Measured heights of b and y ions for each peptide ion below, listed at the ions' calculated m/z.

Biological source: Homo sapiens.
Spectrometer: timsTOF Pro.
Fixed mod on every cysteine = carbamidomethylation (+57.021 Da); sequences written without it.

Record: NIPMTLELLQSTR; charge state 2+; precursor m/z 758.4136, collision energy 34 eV
363.199; I=0.77 [y3]
491.257; I=0.14 [y4]
557.275; I=0.59 [b5]
604.341; I=0.55 [y5]
670.359; I=0.14 [b6]
717.425; I=0.32 [y6]
846.468; I=0.24 [y7]
959.552; I=0.31 [y8]
1025.570; I=0.34 [b9]
1060.600; I=0.70 [y9]
1191.640; I=1.00 [y10]
1288.693; I=0.69 [y11]

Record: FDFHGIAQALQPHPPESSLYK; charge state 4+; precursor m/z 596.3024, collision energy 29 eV
310.176; I=0.37 [y2]
529.269; I=0.88 [y9 2+]
577.796; I=0.53 [y10 2+]
788.373; I=1.00 [b7]
920.472; I=0.75 [y8]
987.468; I=0.73 [b9]

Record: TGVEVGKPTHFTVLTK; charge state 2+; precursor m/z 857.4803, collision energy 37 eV
361.245; I=0.85 [y3]
486.256; I=0.86 [b5]
543.277; I=1.00 [b6]
561.361; I=0.33 [y5]
708.429; I=0.58 [y6]
869.473; I=0.15 [b9]
1043.588; I=0.15 [y9]
1228.705; I=0.28 [y11]
1327.773; I=0.28 [y12]
1353.716; I=0.26 [b13]

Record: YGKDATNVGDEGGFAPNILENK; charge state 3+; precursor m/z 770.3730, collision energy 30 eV
261.156; I=0.25 [y2]
375.674; I=0.12 [b7 2+]
390.198; I=0.43 [y3]
414.235; I=1.00 [y7 2+]
425.209; I=0.05 [b8 2+]
449.753; I=0.37 [y8 2+]
453.719; I=0.25 [b9 2+]
464.214; I=0.16 [b4]
503.282; I=0.54 [y4]
511.233; I=0.13 [b10 2+]
523.287; I=0.36 [y9 2+]
535.251; I=0.05 [b5]
551.798; I=0.24 [y10 2+]
575.754; I=0.43 [b11 2+]
580.309; I=0.29 [y11 2+]
604.265; I=0.19 [b12 2+]
632.776; I=0.33 [b13 2+]
636.299; I=0.17 [b6]
644.830; I=0.09 [y12 2+]
702.344; I=0.21 [y13 2+]
706.310; I=0.10 [b14 2+]
730.409; I=0.16 [y6]
730.854; I=0.10 [y14 2+]
741.828; I=0.38 [b15 2+]
750.342; I=0.13 [b7]
780.389; I=0.10 [y15 2+]
790.355; I=0.17 [b16 2+]
827.462; I=0.72 [y7]
847.376; I=0.26 [b17 2+]
849.410; I=0.08 [b8]
898.499; I=0.24 [y8]
903.918; I=0.19 [b18 2+]
906.432; I=0.18 [b9]
923.453; I=0.11 [y18 2+]
960.460; I=0.14 [b19 2+]
1021.458; I=0.21 [b10]
1024.982; I=0.19 [b20 2+]
1045.568; I=0.10 [y9]
1073.524; I=0.19 [y21 2+]
1082.003; I=0.14 [b21 2+]
1102.589; I=0.17 [y10]
1150.501; I=0.09 [b11]
1159.611; I=0.18 [y11]
1207.523; I=0.24 [b12]
1264.544; I=0.10 [b13]
1288.653; I=0.18 [y12]
1403.680; I=0.24 [y13]
1411.612; I=0.04 [b14]
1460.702; I=0.11 [y14]
1482.650; I=0.28 [b15]

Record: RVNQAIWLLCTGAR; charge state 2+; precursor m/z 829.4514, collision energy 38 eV
682.399; I=0.33 [b6]
868.479; I=0.45 [b7]
976.503; I=0.67 [y8]
981.563; I=0.28 [b8]
1094.647; I=1.00 [b9]
1254.678; I=0.28 [b10]
1402.726; I=0.47 [y12]
1412.747; I=0.52 [b12]

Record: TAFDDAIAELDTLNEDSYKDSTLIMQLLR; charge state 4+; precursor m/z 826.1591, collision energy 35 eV
265.176; I=0.60 [y4 2+]
320.160; I=0.32 [b3]
330.697; I=0.50 [y5 2+]
387.239; I=0.44 [y6 2+]
401.287; I=0.71 [y3]
435.187; I=0.37 [b4]
529.346; I=0.49 [y4]
550.214; I=0.40 [b5]
621.251; I=0.30 [b6]
659.382; I=0.33 [y11 2+]
660.386; I=1.00 [y5]
734.336; I=0.31 [b7]
773.470; I=0.50 [y6]
784.429; I=0.38 [y13 2+]
805.373; I=0.55 [b8]
841.943; I=0.77 [y14 2+]
886.554; I=0.49 [y7]
906.464; I=0.88 [y15 2+]
934.415; I=0.27 [b9]
963.485; I=0.30 [y16 2+]
1020.028; I=0.57 [y17 2+]
1047.499; I=0.25 [b10]
1070.551; I=0.93 [y18 2+]
1074.634; I=0.25 [y9]
1128.065; I=0.33 [y19 2+]
1162.526; I=0.18 [b11]
1184.607; I=0.41 [y20 2+]
1189.661; I=0.38 [y10]
1249.128; I=0.19 [y21 2+]
1263.574; I=0.31 [b12]
1284.647; I=0.26 [y22 2+]
1317.756; I=0.08 [y11]
1376.658; I=0.20 [b13]
1434.221; I=0.23 [y25 2+]
1480.819; I=0.09 [y12]

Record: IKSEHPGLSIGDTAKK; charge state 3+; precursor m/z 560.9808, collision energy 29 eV
275.208; I=0.71 [y2]
346.245; I=0.66 [y3]
366.716; I=0.31 [y7 2+]
375.201; I=1.00 [b7 2+]
410.232; I=0.25 [y8 2+]
447.293; I=0.66 [y4]
458.261; I=0.25 [b4]
475.259; I=0.76 [b9 2+]
543.811; I=0.22 [y11 2+]
560.311; I=0.53 [b11 2+]
562.320; I=0.58 [y5]
595.320; I=0.83 [b5]
619.341; I=0.87 [y6]
720.378; I=0.85 [y14 2+]
732.425; I=0.28 [y7]
784.426; I=0.25 [y15 2+]
819.457; I=0.47 [y8]
932.541; I=0.30 [y9]
949.510; I=0.51 [b9]
989.563; I=0.63 [y10]
1062.594; I=0.11 [b10]
1086.615; I=0.66 [y11]

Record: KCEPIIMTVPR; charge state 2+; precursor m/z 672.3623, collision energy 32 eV
272.172; I=0.18 [y2]
289.133; I=0.56 [b2]
371.240; I=0.34 [y3]
418.175; I=0.75 [b3]
472.288; I=0.29 [y4]
603.328; I=0.65 [y5]
628.312; I=0.29 [b5]
716.412; I=0.14 [y6]
741.396; I=0.41 [b6]
829.496; I=0.58 [y7]
872.437; I=0.26 [b7]
926.549; I=1.00 [y8]
1055.592; I=0.66 [y9]
1072.553; I=0.06 [b9]
1215.622; I=0.30 [y10]

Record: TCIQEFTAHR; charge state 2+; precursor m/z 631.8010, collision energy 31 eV
262.086; I=0.50 [b2]
312.178; I=0.32 [y2]
375.170; I=0.23 [b3]
383.215; I=0.25 [y3]
484.263; I=0.12 [y4]
631.331; I=1.00 [y5]
632.271; I=0.49 [b5]
760.374; I=0.50 [y6]
888.432; I=0.31 [y7]
1001.516; I=0.54 [y8]

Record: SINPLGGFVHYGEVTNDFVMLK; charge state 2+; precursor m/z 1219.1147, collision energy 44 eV
885.483; I=0.20 [b9]
967.492; I=0.46 [y8]
1022.542; I=0.20 [b10]
1252.624; I=1.00 [y11]
1415.688; I=0.43 [y12]
1470.738; I=0.52 [b14]
1552.746; I=0.89 [y13]

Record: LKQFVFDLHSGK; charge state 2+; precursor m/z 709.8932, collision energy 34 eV
242.186; I=0.29 [b2]
291.166; I=0.36 [y3]
370.245; I=0.19 [b3]
428.225; I=1.00 [y4]
517.313; I=0.09 [b4]
541.309; I=0.34 [y5]
616.382; I=0.84 [b5]
656.336; I=0.39 [y6]
803.405; I=0.63 [y7]
902.473; I=0.47 [y8]
1049.542; I=0.58 [y9]
1128.620; I=0.31 [b9]
1177.600; I=0.46 [y10]
1272.674; I=0.39 [b11]

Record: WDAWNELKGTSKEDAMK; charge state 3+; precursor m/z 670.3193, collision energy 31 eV
302.114; I=0.63 [b2]
373.151; I=0.57 [b3]
404.697; I=0.15 [y7 2+]
464.217; I=0.69 [y4]
547.779; I=0.33 [y10 2+]
593.260; I=0.13 [y5]
604.321; I=1.00 [y11 2+]
673.273; I=0.29 [b5]
721.355; I=0.12 [y6]
725.864; I=0.29 [y13 2+]
802.315; I=0.65 [b6]
808.387; I=0.36 [y7]
818.904; I=0.61 [y14 2+]
854.422; I=0.93 [y15 2+]
911.936; I=0.24 [y16 2+]
915.400; I=0.12 [b7]
931.923; I=0.77 [b16 2+]
966.456; I=0.53 [y9]
1043.495; I=0.16 [b8]
1094.551; I=0.13 [y10]

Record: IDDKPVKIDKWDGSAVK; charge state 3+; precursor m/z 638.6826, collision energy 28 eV
455.274; I=0.51 [b8 2+]
576.299; I=0.66 [y6]
576.835; I=1.00 [b10 2+]
721.904; I=0.88 [y13 2+]
727.388; I=0.30 [b12 2+]
762.378; I=0.76 [y7]
785.951; I=0.65 [y14 2+]
884.467; I=0.65 [b16 2+]
890.473; I=0.40 [y8]
1005.500; I=0.45 [y9]
1246.679; I=0.11 [y11]

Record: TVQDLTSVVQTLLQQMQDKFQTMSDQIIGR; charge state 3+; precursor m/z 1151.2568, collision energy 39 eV
232.140; I=0.12 [y2]
329.182; I=0.40 [b3]
345.224; I=0.45 [y3]
351.201; I=1.00 [y6 2+]
444.209; I=0.35 [b4]
557.293; I=0.41 [b5]
574.790; I=0.27 [y10 2+]
586.367; I=0.26 [y5]
658.341; I=0.23 [b6]
701.394; I=0.66 [y6]
788.426; I=0.11 [y7]
844.441; I=0.15 [b8]
919.467; I=0.65 [y8]
943.509; I=0.22 [b9]
963.464; I=0.90 [y16 2+]
1020.514; I=0.78 [y9]
1027.493; I=0.44 [y17 2+]
1084.035; I=0.25 [y18 2+]
1140.577; I=0.26 [y19 2+]
1148.573; I=0.25 [y10]
1152.599; I=0.64 [b20 2+]
1172.616; I=0.11 [b11]
1216.628; I=0.26 [b21 2+]
1267.152; I=0.60 [b22 2+]
1295.641; I=0.51 [y11]
1304.665; I=0.56 [y22 2+]
1354.199; I=0.32 [y23 2+]
1397.715; I=0.70 [y24 2+]
1433.702; I=0.30 [b25 2+]
1448.239; I=0.22 [y25 2+]
1504.781; I=0.33 [y26 2+]
1562.294; I=0.53 [y27 2+]
1626.324; I=0.14 [y28 2+]
1639.326; I=0.48 [b29 2+]